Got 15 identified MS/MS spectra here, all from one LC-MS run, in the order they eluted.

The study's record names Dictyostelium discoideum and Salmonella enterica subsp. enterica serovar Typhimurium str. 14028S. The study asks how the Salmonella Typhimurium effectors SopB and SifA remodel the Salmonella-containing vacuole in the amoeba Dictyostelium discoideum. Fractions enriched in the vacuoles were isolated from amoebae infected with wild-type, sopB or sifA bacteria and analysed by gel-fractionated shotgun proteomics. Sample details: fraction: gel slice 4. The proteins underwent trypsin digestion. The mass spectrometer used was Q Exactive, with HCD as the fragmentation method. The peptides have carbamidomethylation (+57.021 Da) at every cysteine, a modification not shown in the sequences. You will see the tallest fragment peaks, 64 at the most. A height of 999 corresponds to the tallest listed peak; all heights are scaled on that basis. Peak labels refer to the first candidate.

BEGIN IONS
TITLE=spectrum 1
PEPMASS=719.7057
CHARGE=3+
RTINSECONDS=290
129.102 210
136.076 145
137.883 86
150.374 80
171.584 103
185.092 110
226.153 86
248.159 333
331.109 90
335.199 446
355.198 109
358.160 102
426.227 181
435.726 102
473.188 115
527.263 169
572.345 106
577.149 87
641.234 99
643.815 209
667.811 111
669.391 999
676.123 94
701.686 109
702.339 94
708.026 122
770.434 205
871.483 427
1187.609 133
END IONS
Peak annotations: y5 (572.345), y6 (669.391), y6(2+) (335.199), y7 (770.434), y8 (871.483), y11 (1187.609), b2 (226.153), b3 (355.198), b12(2+) (643.815), y1-H2O (129.102), b10-H2O(2+) (527.263)
Best hit: KPEPTTNTTTNTTTPAEKPK (0.90)
Mods: none | Matched intensity: 59% | Neutral mass: 2156.095 Da | Order taken from the database: K1-P2, P4-T9, T10-T12, A16-K20

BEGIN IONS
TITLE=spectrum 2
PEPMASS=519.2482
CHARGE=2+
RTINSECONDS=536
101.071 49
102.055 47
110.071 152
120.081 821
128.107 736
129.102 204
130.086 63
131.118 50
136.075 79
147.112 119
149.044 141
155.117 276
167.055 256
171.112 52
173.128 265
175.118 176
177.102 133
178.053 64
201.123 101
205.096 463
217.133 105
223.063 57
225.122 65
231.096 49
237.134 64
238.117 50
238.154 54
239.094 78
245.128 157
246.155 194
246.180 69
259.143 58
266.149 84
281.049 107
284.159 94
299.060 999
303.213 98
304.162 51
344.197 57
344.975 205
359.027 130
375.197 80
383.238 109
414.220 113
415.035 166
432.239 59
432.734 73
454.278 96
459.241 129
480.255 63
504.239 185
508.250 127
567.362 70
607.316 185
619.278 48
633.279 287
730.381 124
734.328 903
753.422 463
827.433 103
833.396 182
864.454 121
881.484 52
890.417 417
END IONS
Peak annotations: y1 (175.118), y2 (246.155), y3 (375.197), y4 (504.239), y5 (633.279), y6 (734.328), y7 (833.396), y8 (890.417), b2 (205.096), b3 (304.162), a2 (177.102), immonium E (102.055), immonium F (120.081)
Best hit: FGVTEEEAR (0.99)
Mods: none | Matched intensity: 35% | Neutral mass: 1036.482 Da | Order taken from the database: none

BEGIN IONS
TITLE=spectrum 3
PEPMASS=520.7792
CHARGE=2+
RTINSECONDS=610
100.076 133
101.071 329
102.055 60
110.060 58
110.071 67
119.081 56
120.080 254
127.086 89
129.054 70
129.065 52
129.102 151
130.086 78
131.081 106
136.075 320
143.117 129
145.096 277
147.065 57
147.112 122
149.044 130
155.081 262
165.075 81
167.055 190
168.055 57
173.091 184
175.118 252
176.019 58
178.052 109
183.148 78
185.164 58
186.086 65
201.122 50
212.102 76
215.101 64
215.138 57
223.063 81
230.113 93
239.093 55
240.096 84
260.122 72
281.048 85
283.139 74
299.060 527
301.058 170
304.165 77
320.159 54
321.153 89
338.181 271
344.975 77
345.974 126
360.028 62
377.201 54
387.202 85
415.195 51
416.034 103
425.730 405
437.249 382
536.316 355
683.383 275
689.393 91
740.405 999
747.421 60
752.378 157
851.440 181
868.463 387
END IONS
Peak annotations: y1 (175.118), y2 (338.181), y3 (437.249), y4 (536.316), y5 (683.383), y6 (740.405), y7 (868.463), b2 (173.091), y2-NH3 (321.153), y7-NH3 (851.440), b2-H2O (155.081), b3-H2O (283.139), a2 (145.096), int QG (186.086), int TQ-H2O (212.102), int TQ (230.113), int GFV (304.165), immonium Q (101.071), immonium F (120.080), immonium Y (136.075)
Best hit: ATQGFVVYR (0.99)
Mods: none | Matched intensity: 53% | Neutral mass: 1039.544 Da | Order taken from the database: A1-T2

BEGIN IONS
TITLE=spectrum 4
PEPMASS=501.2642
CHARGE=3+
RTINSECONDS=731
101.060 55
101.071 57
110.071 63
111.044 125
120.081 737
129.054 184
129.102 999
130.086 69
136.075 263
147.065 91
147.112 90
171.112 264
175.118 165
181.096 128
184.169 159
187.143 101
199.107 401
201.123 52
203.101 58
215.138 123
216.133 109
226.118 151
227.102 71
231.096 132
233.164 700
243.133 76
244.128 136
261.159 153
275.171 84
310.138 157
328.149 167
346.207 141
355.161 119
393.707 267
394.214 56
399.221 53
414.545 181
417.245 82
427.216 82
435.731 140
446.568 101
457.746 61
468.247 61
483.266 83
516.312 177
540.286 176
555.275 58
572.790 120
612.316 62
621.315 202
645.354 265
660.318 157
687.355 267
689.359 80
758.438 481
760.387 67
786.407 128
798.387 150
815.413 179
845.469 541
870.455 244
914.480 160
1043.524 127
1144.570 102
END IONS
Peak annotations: y1 (147.112), y3 (275.171), y4 (346.207), y5 (483.266), y6 (540.286), y7 (687.355), y8 (815.413), y9 (914.480), y9(2+) (457.746), y10 (1043.524), y11 (1144.570), y11(2+) (572.790), y12(2+) (621.315), y12(3+) (414.545), b2 (261.159), y1-H2O (129.102), y1-NH3 (130.086), y2-NH3 (201.123), y8-NH3 (798.387), y12-H2O(2+) (612.316), a2 (233.164), int PTE-H2O (310.138), int PTE (328.149), int PTEV (427.216), int PTEVQ (555.275), immonium Q (101.071), immonium H (110.071), immonium F (120.081)
Best hit: IFPTEVQFGHAGAK (0.99)
Mods: none | Matched intensity: 49% | Neutral mass: 1500.771 Da | Order taken from the database: I1-F2, G12-A13

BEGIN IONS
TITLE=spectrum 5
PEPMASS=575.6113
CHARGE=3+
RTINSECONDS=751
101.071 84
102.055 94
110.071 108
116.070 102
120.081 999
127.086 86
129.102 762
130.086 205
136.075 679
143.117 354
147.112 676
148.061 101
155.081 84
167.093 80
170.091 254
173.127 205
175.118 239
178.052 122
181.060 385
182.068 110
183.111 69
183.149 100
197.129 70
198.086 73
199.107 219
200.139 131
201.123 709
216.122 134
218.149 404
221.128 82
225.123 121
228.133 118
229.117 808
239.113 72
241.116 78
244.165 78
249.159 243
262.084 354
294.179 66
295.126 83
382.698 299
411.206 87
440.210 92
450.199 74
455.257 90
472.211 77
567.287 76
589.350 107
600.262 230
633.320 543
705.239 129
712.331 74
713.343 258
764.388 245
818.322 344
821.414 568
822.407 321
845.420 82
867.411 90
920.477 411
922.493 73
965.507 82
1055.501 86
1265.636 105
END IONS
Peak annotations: y1 (175.118), y3 (472.211), y4 (600.262), y5 (713.343), y8 (1055.501), y10 (1265.636), y10(2+) (633.320), b2 (262.084), b2-CH4SO (198.086), immonium Q (101.071), immonium H (110.071)
Best hit: NM[Oxidation]PTPLNDIIQCHR (0.90)
Mods: oxidation on M2 | Matched intensity: 15% | Neutral mass: 1723.812 Da | Order taken from the database: N1-M2, P3-T4, P5-L6, N7-I9, C12-H13

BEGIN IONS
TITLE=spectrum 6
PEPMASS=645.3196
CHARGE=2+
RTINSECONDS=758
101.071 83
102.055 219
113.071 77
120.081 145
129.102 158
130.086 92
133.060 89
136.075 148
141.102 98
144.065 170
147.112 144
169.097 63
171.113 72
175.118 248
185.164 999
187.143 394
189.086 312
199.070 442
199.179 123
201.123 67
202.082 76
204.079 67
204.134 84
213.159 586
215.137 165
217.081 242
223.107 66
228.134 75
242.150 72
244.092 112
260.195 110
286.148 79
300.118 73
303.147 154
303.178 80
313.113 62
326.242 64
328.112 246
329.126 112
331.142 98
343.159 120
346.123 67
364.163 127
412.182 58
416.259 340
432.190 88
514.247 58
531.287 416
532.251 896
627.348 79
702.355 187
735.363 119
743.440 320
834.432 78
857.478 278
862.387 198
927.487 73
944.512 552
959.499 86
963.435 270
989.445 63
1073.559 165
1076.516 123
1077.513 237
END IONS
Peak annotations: y1 (175.118), y2 (303.178), y3 (416.259), y4 (531.287), y6 (743.440), y7 (857.478), y8 (944.512), y9 (1073.559), b2 (217.081), b3 (346.123), y2-NH3 (286.148), y5-NH3 (627.348), y8-NH3 (927.487), b2-H2O (199.070), b3-H2O (328.112), a2 (189.086), immonium Q (101.071), immonium E (102.055)
Best hit: DTESNVLDLQR (0.99)
Mods: none | Matched intensity: 36% | Neutral mass: 1288.625 Da | Order taken from the database: D1-T2, V6-L7

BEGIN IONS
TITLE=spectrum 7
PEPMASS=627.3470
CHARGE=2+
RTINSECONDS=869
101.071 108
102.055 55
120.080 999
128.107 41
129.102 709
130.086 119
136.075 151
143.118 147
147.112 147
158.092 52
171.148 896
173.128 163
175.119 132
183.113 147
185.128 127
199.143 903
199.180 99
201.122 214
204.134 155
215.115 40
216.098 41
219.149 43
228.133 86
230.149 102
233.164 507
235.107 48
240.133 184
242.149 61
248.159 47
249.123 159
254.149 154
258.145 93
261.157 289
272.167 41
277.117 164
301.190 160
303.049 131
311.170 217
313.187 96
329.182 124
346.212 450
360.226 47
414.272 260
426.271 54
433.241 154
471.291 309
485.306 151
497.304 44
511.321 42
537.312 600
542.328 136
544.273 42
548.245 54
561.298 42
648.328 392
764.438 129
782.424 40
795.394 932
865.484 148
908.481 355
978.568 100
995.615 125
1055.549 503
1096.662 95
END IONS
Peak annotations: y1 (147.112), y2 (248.159), y4 (433.241), y5 (561.298), y6 (648.328), y7 (795.394), y8 (908.481), y9 (1055.549), b2 (199.143), b3 (346.212), y1-H2O (129.102), y1-NH3 (130.086), y2-H2O (230.149), y3-H2O (301.190), y5-NH3 (544.273), a2 (171.148), int SQ (216.098), int FI-CO (233.164), int FS (235.107), int FI (261.157), int VFI (360.226), immonium Q (101.071), immonium F (120.080)
Best hit: VVFIFSQNATK (0.99)
Mods: none | Matched intensity: 60% | Neutral mass: 1252.679 Da | Order taken from the database: N8-A9
Probably co-isolated: FELTNIPPAPR/2 at m/z 627.85, with y1 (175.119), b2 (277.117), y5 (537.312), y7 (764.438), y8 (865.484), y9 (978.568)

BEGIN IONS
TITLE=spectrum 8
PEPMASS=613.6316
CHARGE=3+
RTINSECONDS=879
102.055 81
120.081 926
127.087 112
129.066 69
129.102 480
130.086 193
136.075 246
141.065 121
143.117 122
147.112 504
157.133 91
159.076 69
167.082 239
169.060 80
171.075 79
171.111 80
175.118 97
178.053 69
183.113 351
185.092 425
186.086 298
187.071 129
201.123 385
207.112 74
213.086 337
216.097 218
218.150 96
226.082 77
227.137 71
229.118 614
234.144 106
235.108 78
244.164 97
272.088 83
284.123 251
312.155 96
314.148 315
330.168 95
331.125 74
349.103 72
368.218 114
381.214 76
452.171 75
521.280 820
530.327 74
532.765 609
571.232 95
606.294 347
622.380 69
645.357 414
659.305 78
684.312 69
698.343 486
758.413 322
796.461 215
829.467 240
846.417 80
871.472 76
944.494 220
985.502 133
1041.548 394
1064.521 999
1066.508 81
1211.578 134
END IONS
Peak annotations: y1 (147.112), y2 (234.144), y3 (381.214), y5 (622.380), y9 (1064.521), y9(2+) (532.765), y10 (1211.578), y10(2+) (606.294), y12(2+) (698.343), b2 (229.118), b3 (330.168), y1-H2O (129.102), y1-NH3 (130.086), b3-H2O (312.155), a2 (201.123), int DTN (331.125), int PDDDK (571.232), immonium F (120.081)
Best hit: LDTNPSFPDDDKLFSK (0.99)
Mods: none | Matched intensity: 44% | Neutral mass: 1837.873 Da | Order taken from the database: L1-D2, P5-S6, P8-D11, K12-L13

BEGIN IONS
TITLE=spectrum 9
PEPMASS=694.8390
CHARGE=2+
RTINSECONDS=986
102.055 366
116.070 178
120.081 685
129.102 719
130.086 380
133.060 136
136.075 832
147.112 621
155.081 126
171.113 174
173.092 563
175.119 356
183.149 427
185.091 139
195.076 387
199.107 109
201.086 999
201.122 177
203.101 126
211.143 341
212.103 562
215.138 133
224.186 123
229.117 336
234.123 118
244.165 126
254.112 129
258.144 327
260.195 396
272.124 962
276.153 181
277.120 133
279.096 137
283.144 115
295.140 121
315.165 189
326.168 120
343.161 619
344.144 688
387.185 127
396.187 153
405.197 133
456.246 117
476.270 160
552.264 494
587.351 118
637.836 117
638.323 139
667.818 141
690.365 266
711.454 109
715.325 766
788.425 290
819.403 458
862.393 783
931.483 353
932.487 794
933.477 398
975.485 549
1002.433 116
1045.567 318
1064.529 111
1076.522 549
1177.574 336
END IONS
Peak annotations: y1 (147.112), y2 (276.153), y3 (405.197), y4 (552.264), y5 (715.325), y6 (862.393), y7 (975.485), y8 (1076.522), y9 (1177.574), b2 (212.103), y1-H2O (129.102), y1-NH3 (130.086), y2-H2O (258.144), y3-H2O (387.185), b2-NH3 (195.076), b3-H2O (295.140), b4-H2O (396.187), b7-H2O (819.403), immonium E (102.055), immonium F (120.081), immonium Y (136.075)
Best hit: NPTTLFYFEEK (0.99)
Mods: none | Matched intensity: 45% | Neutral mass: 1387.663 Da | Order taken from the database: N1-P2

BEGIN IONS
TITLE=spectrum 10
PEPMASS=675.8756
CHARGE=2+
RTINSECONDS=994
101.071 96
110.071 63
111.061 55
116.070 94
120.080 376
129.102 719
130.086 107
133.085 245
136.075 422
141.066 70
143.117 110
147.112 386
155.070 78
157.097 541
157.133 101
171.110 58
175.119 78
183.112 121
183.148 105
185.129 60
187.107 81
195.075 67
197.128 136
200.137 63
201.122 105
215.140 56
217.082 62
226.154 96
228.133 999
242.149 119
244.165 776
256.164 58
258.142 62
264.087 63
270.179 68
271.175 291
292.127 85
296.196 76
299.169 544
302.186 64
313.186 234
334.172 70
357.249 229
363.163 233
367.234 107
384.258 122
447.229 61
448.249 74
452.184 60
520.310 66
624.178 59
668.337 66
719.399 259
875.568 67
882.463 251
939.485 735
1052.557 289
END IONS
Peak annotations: y1 (147.112), y2 (244.165), y3 (357.249), y4 (520.310), y6 (719.399), y7 (882.463), y8 (939.485), y9 (1052.557), b2 (157.097), b3 (228.133), b4 (299.169), y1-NH3 (130.086), y2-H2O (226.154), a2 (129.102), a3 (200.137), a4 (271.175), int VA-CO (143.117), int AL-CO (157.133), int VA (171.110), int AL (185.129), int VAA (242.149), int AAL (256.164), int QY (292.127), int AALG (313.186), int LGY (334.172), int YAQ (363.163), immonium Q (101.071), immonium Y (136.075)
Best hit: GVAALGYAQYLPK (0.99)
Mods: none | Matched intensity: 74% | Neutral mass: 1349.737 Da | Order taken from the database: G1-V2, A8-Q9

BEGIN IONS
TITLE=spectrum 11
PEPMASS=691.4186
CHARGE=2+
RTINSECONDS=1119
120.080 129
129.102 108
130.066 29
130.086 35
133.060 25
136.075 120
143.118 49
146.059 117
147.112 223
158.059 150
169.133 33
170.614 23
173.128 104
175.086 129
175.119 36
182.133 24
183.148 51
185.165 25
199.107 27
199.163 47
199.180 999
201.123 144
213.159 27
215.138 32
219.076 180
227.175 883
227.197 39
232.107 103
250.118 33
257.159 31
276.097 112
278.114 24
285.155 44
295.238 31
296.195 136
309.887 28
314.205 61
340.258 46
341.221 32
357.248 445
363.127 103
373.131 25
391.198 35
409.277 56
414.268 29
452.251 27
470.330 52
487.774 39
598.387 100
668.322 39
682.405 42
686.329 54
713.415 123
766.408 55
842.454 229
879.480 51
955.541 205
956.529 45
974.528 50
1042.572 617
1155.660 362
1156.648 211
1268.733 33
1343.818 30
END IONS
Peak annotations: y1 (147.112), y3 (357.248), y4 (470.330), y5 (598.387), y6 (713.415), y7 (842.454), y8 (955.541), y9 (1042.572), y10 (1155.660), y11 (1268.733), b2 (227.175), b3 (340.258), y1-H2O (129.102), y1-NH3 (130.086), b4-H2O (409.277), a2 (199.180), p-H2O(2+) (682.405), int IS-CO (173.128), int IS (201.123), int LIS-H2O (296.195), int LIS (314.205), int EDQ (373.131)
Best hit: ILISLEDQLPIK (0.99)
Mods: none | Matched intensity: 67% | Neutral mass: 1380.823 Da | Order taken from the database: P10-I11

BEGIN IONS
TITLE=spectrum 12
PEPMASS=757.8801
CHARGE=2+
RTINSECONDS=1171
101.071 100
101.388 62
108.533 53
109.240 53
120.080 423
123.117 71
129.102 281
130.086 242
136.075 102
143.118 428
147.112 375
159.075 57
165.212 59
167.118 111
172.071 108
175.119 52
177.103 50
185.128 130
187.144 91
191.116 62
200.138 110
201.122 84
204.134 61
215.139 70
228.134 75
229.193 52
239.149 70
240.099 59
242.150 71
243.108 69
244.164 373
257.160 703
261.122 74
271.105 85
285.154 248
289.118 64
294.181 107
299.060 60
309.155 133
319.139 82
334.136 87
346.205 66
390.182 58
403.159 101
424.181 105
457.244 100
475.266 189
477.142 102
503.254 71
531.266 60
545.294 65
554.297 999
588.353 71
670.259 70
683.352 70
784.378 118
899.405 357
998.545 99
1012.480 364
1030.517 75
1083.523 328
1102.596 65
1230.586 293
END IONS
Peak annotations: y1 (147.112), y2 (294.181), y3 (457.244), y4 (554.297), y5 (683.352), y6 (784.378), y7 (899.405), y8 (1012.480), y9 (1083.523), y10 (1230.586), b3 (172.071), b4 (285.154), b6 (503.254), y1-H2O (129.102), y1-NH3 (130.086), a4 (257.160), a6 (475.266), int AL (185.128), int GGI (228.134), int PY (261.122), immonium F (120.080), immonium Y (136.075)
Best hit: GGGIFALDTEPYFK (0.99)
Mods: none | Matched intensity: 61% | Neutral mass: 1513.746 Da | Order taken from the database: none

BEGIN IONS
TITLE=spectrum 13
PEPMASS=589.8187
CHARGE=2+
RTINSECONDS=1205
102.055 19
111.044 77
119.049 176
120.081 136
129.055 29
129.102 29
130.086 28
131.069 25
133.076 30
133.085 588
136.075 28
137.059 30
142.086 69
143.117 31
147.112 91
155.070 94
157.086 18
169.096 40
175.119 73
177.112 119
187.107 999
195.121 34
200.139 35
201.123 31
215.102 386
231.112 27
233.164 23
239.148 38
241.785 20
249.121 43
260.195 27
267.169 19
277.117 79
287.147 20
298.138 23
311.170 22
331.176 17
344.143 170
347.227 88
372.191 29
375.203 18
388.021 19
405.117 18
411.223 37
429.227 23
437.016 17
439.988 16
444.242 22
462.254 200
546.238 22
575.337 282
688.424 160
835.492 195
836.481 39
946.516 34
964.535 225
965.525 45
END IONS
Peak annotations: y1 (147.112), y2 (260.195), y3 (347.227), y4 (462.254), y5 (575.337), y6 (688.424), y7 (835.492), y8 (964.535), b2 (215.102), b3 (344.143), y1-H2O (129.102), y1-NH3 (130.086), y4-H2O (444.242), y8-H2O (946.516), a2 (187.107), int SI (201.123), int EF-CO (249.121), int EF (277.117), immonium E (102.055), immonium F (120.081)
Best hit: DVEFILDSIK (0.99)
Mods: none | Matched intensity: 62% | Neutral mass: 1177.623 Da | Order taken from the database: D1-V2

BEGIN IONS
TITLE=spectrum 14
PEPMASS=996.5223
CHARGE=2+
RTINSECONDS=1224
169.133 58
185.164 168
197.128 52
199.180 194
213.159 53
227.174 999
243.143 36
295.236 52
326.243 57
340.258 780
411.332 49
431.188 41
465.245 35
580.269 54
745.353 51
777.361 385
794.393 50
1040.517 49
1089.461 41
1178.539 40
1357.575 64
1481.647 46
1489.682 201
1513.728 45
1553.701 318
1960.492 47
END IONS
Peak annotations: y4 (465.245), y5 (580.269), y7 (794.393), y9 (1040.517), y12 (1357.575), y14 (1553.701), y14(2+) (777.361), b2 (227.174), b3 (340.258), a2 (199.180), int VP-CO (169.133), int LV-CO (185.164), int VP (197.128), int LV (213.159), int LLV (326.243)
Best hit: LLLVPVDSDM[Oxidation]VTIDNFGK (0.90)
Mods: oxidation on M10 | Matched intensity: 84% | Neutral mass: 1991.030 Da | Order taken from the database: P5-V6, D7-D9, M10-V11, T12-I13, N15-K18

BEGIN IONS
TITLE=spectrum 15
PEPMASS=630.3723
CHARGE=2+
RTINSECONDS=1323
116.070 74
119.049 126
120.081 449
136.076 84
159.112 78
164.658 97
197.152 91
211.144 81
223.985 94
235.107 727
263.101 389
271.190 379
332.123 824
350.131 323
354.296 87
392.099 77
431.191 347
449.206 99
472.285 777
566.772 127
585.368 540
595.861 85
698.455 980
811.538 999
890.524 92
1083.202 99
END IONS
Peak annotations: y4 (472.285), y5 (585.368), y6 (698.455), y7 (811.538), b2 (263.101), b3 (350.131), b4 (449.206), b3-H2O (332.123), b4-H2O (431.191), a2 (235.107), int LP (211.144), immonium F (120.081)
Best hit: DFSVILLPISR (0.99)
Mods: none | Matched intensity: 80% | Neutral mass: 1258.730 Da | Order taken from the database: D1-F2, P8-R11